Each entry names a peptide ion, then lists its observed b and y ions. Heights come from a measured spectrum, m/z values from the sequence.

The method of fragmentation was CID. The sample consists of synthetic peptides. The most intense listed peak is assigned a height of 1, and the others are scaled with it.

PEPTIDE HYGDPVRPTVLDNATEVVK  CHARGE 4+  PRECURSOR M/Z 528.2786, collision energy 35
1122.569 0.001 = b10+
988.531 0.001 = y9+
987.021 0.001 = y18++
982.497 0.001 = b18++
932.963 0.020 = b17++
922.453 0.001 = b8+
905.489 0.001 = y17++
883.429 0.029 = b16++
875.447 0.051 = y8+
825.400 0.003 = b7+
819.465 0.007 = y15++
768.384 0.045 = b14++
760.420 0.084 = y7+
732.865 0.283 = b13++
721.404 0.007 = y13++
675.844 0.340 = b12++
669.299 0.016 = b6+
658.349 0.008 = y18+++
655.334 0.120 = b18+++
646.377 0.100 = y6+
643.354 0.001 = y12++
622.311 0.071 = b17+++
618.330 0.435 = b11++
603.995 0.012 = y17+++
594.827 0.005 = y11++
589.288 0.014 = b16+++
584.988 0.038 = y16+++
575.340 0.458 = y5+
570.231 0.013 = b5+
561.788 0.497 = b10++
546.646 0.066 = y15+++
546.274 0.066 = b15+++
544.303 0.002 = y10++
514.295 0.024 = y14+++
512.592 1.000 = b14+++
494.769 0.060 = y9++
488.913 0.119 = b13+++
481.272 0.006 = y13+++
474.292 0.146 = y4+
473.178 0.077 = b4+
450.898 0.059 = b12+++
438.227 0.060 = y8++
413.204 0.130 = b7++
412.556 0.043 = b11+++
380.714 0.137 = y7++
374.861 0.018 = b10+++
358.151 0.007 = b3+
345.250 0.030 = y3+
341.838 0.010 = b9+++
335.153 0.007 = b6++
323.692 0.021 = y6++
308.156 0.002 = b8+++
301.130 0.018 = b2+
288.174 0.027 = y5++
246.181 0.029 = y2+
237.093 0.009 = b4++
179.579 0.002 = b3++
173.128 0.015 = y3++

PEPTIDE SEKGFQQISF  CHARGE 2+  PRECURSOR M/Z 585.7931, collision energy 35
1005.500 0.197 = b9+
954.504 0.100 = y8+
918.468 1.000 = b8+
826.409 0.061 = y7+
805.384 0.274 = b7+
769.388 0.011 = y6+
677.325 0.283 = b6+
622.320 0.097 = y5+
549.267 0.168 = b5+
542.277 0.005 = y9++
503.254 0.938 = b9++
494.261 0.410 = y4+
459.738 0.214 = b8++
403.196 0.071 = b7++
402.198 0.017 = b4+
366.202 0.087 = y3+
345.177 0.058 = b3+
339.166 0.006 = b6++
275.137 0.001 = b5++
253.118 0.575 = y2+
217.082 0.033 = b2+
166.086 0.032 = y1+

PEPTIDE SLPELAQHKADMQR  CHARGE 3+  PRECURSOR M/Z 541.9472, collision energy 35
1321.657 0.001 = b12+
1013.495 0.001 = y8+
885.436 0.002 = y7+
876.457 0.002 = b8+
768.901 0.001 = y13++
748.377 0.006 = y6+
739.398 0.006 = b7+
725.361 0.003 = b13++
712.359 1.000 = y12++
663.833 0.033 = y11++
661.332 0.002 = b12++
620.282 0.019 = y5+
611.340 0.003 = b6+
599.311 0.044 = y10++
595.812 0.010 = b11++
549.245 0.006 = y4+
507.251 0.010 = y8++
502.780 0.004 = b9++
443.222 0.013 = y7++
438.732 0.005 = b8++
434.218 0.018 = y3+
427.219 0.004 = b4+
374.692 0.008 = y6++
310.645 0.001 = y5++
303.178 0.001 = y2+
298.176 0.002 = b3+
275.126 0.001 = y4++
201.123 0.035 = b2+
175.119 0.002 = y1+

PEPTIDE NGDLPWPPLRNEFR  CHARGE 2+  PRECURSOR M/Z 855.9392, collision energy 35
1539.807 0.001 = y12+
1536.759 0.018 = b13+
1424.780 0.001 = y11+
1389.691 0.089 = b12+
1311.696 0.004 = y10+
1260.648 0.004 = b11+
1214.643 0.005 = y9+
1146.605 0.008 = b10+
1028.564 0.020 = y8+
990.504 0.006 = b9+
931.511 0.006 = y7+
877.420 0.002 = b8+
834.458 0.031 = y6+
780.367 0.011 = b7+
770.407 0.053 = y12++
721.374 0.024 = y5+
712.893 1.000 = y11++
695.349 0.006 = b12++
683.315 0.014 = b6+
656.352 0.061 = y10++
607.825 0.011 = y9++
573.806 0.002 = b10++
565.273 0.011 = y4+
514.785 0.023 = y8++
497.235 0.003 = b5+
466.259 0.005 = y7++
451.230 0.003 = y3+
400.183 0.005 = b4+
322.187 0.087 = y2+
287.099 0.009 = b3+

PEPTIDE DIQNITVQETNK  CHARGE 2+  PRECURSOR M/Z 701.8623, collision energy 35
1287.690 0.001 = y11+
1256.612 0.017 = b11+
1174.606 0.032 = y10+
1142.569 0.056 = b10+
1046.548 0.188 = y9+
1041.521 0.052 = b9+
932.505 0.097 = y8+
912.479 0.088 = b8+
819.421 1.000 = y7+
784.420 0.095 = b7+
718.373 0.175 = y6+
685.352 0.148 = b6+
644.349 0.026 = y11++
619.305 0.356 = y5+
587.807 0.362 = y10++
584.304 0.568 = b5+
491.246 0.180 = y4+
471.220 0.115 = b4+
410.214 0.003 = y7++
362.203 0.055 = y3+
357.177 0.047 = b3+
261.156 0.032 = y2+
229.118 0.021 = b2+

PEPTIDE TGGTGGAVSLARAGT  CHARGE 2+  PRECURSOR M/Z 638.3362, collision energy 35
1174.617 0.001 = y14+
1156.607 0.008 = b14+
1117.596 0.008 = y13+
1099.585 0.025 = b13+
1060.575 0.018 = y12+
1028.548 0.177 = b12+
959.527 0.224 = y11+
902.505 0.173 = y10+
872.447 0.103 = b11+
845.484 0.127 = y9+
801.410 0.074 = b10+
774.447 0.559 = y8+
688.326 0.037 = b9+
675.378 1.000 = y7+
601.294 0.160 = b8+
588.346 0.229 = y6+
587.812 0.029 = y14++
578.807 0.214 = b14++
559.302 0.067 = y13++
550.296 0.271 = b13++
530.791 0.015 = y12++
514.778 0.135 = b12++
502.226 0.062 = b7+
480.267 0.003 = y11++
475.262 0.355 = y5+
451.756 0.008 = y10++
431.188 0.010 = b6+
423.246 0.004 = y9++
404.225 0.266 = y4+
374.167 0.018 = b5+
338.193 0.022 = y7++
317.146 0.033 = b4+
248.124 0.008 = y3+
216.098 0.014 = b3+

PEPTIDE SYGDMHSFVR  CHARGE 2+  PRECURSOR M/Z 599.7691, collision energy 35
1111.499 0.001 = y9+
1024.419 0.158 = b9+
948.436 0.643 = y8+
925.351 0.050 = b8+
891.414 0.114 = y7+
778.282 0.112 = b7+
776.387 0.465 = y6+
691.250 0.269 = b6+
645.347 0.726 = y5+
556.253 0.275 = y9++
554.192 0.144 = b5+
512.713 0.013 = b9++
508.288 0.636 = y4+
474.721 1.000 = y8++
463.179 0.016 = b8++
446.211 0.138 = y7++
423.151 0.165 = b4+
421.256 0.151 = y3+
388.697 0.218 = y6++
346.129 0.015 = b6++
323.177 0.077 = y5++
308.124 0.063 = b3+
274.187 0.038 = y2+
251.103 0.163 = b2+
175.119 0.032 = y1+

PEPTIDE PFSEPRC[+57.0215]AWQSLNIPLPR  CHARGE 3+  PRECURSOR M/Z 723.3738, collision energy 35
1686.806 0.005 = b14+
1573.722 0.004 = b13+
1459.679 0.008 = b12+
1454.757 0.003 = y12+
1346.595 0.013 = b11+
1294.727 0.003 = y11+
1259.563 0.045 = b10+
1223.690 0.002 = y10+
1131.504 0.061 = b9+
1037.610 0.149 = y9+
962.497 0.820 = y16++
948.975 0.091 = b16++
945.425 0.064 = b8+
918.981 0.105 = y15++
909.552 0.342 = y8+
892.433 0.062 = b15++
874.388 0.022 = b7+
854.459 0.538 = y14++
843.906 0.886 = b14++
822.520 0.121 = y7+
805.933 0.018 = y13++
787.364 0.408 = b13++
730.343 0.012 = b12++
714.357 0.197 = b6+
709.436 0.506 = y6+
673.801 0.141 = b11++
647.867 0.038 = y11++
612.348 0.018 = y10++
595.393 0.168 = y5+
566.256 0.104 = b9++
558.256 0.022 = b5+
519.309 0.012 = y9++
482.309 1.000 = y4+
473.216 0.006 = b8++
461.203 0.118 = b4+
455.279 0.009 = y8++
385.256 0.023 = y3+
355.221 0.001 = y6++
332.160 0.031 = b3+
298.200 0.005 = y5++
272.172 0.050 = y2+
245.128 0.049 = b2+
241.658 0.003 = y4++

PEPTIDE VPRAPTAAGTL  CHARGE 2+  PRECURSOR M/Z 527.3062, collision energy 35
954.537 0.018 = y10+
922.510 0.070 = b10+
857.484 0.033 = y9+
821.463 0.266 = b9+
764.441 0.442 = b8+
701.383 0.059 = y8+
693.404 0.257 = b7+
630.346 0.048 = y7+
622.367 0.069 = b6+
533.293 0.001 = y6+
521.319 0.007 = b5+
477.772 0.170 = y10++
461.759 1.000 = b10++
432.245 0.043 = y5+
424.267 0.059 = b4+
411.235 0.051 = b9++
382.724 0.050 = b8++
361.208 0.064 = y4+
353.230 0.054 = b3+
347.206 0.005 = b7++
290.171 0.075 = y3+
233.150 0.094 = y2+
197.128 0.009 = b2+

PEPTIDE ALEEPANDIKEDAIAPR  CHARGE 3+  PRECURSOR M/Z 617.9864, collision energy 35
1409.738 0.001 = y13+
1396.659 0.003 = b13+
1325.622 0.003 = b12+
1241.648 0.001 = y11+
1210.595 0.001 = b11+
1127.605 0.001 = y10+
1081.552 0.002 = b10+
1012.579 0.006 = y9+
953.457 0.021 = b9+
899.495 0.005 = y8+
890.957 0.008 = y16++
840.373 0.027 = b8+
839.420 0.002 = b16++
834.415 1.000 = y15++
790.894 0.016 = b15++
769.894 0.309 = y14++
755.375 0.062 = b14++
725.346 0.010 = b7+
705.373 0.649 = y13++
698.833 0.055 = b13++
663.315 0.055 = b12++
656.846 0.018 = y12++
642.357 0.025 = y6+
621.328 0.003 = y11++
611.304 0.002 = b6+
605.801 0.007 = b11++
564.306 0.017 = y10++
541.280 0.005 = b10++
540.266 0.005 = b5+
527.330 0.045 = y5+
506.793 0.090 = y9++
456.293 0.098 = y4+
450.251 0.044 = y8++
443.214 0.120 = b4+
386.203 0.003 = y7++
343.209 0.088 = y3+
321.682 0.002 = y6++
314.171 0.048 = b3+
272.172 0.014 = y2+
264.169 0.002 = y5++
228.650 0.003 = y4++
185.128 0.045 = b2+
175.119 0.001 = y1+

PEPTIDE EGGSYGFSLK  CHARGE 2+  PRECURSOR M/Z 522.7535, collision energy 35
915.457 0.004 = y9+
898.394 0.006 = b9+
858.436 0.021 = y8+
801.414 0.018 = y7+
785.310 0.002 = b8+
714.382 0.245 = y6+
698.278 0.007 = b7+
551.319 1.000 = y5+
551.210 1.000 = b6+
494.297 0.138 = y4+
494.188 0.138 = b5+
458.232 0.465 = y9++
401.211 0.020 = y7++
357.695 0.009 = y6++
347.229 0.327 = y3+
331.125 0.009 = b4+
276.163 0.006 = y5++
260.197 0.060 = y2+
244.093 0.004 = b3+
187.071 0.003 = b2+
147.113 0.004 = y1+